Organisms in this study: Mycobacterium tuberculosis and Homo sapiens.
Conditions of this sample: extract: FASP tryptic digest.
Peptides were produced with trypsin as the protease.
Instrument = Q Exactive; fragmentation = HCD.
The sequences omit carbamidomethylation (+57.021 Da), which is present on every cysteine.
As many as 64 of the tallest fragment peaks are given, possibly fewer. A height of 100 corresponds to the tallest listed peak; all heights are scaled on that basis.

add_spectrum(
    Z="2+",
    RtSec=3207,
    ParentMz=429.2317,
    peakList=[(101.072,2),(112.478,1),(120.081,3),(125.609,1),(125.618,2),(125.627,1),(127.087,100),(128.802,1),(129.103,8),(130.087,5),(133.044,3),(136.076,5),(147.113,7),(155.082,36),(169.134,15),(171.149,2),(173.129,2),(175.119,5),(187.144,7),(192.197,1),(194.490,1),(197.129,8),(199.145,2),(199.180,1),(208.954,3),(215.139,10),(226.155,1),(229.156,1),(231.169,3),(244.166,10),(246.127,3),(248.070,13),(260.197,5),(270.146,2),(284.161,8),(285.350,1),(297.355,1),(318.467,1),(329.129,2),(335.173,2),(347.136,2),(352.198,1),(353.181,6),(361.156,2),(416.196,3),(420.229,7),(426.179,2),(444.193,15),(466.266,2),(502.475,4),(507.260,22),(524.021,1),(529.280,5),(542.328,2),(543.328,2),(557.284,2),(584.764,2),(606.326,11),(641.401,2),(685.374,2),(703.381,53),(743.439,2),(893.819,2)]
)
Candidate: GPPVSCIK - 99%
Elemental formula: C37H64N10O11S
Calculated monoisotopic mass: 856.4477 Da
Error: +1.4 ppm
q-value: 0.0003
Source protein: Lactotransferrin (LTF, P02788)
Protein's organism: Homo sapiens
Peaks accounted for: 127.087 is a2, 129.103 is y1-H2O, 130.087 is y1-NH3, 133.044 is immonium C(cam), 147.113 is y1, 155.082 is b2, 169.134 is int. PV-CO, 197.129 is int. PV, 248.070 is int. SC, 260.197 is y2, 284.161 is int. PVS, 352.198 is y6^2, 361.156 is int. SCI, 420.229 is y3, 444.193 is int. PVSC, 507.260 is y4, 606.326 is y5, 685.374 is y6-H2O, 703.381 is y6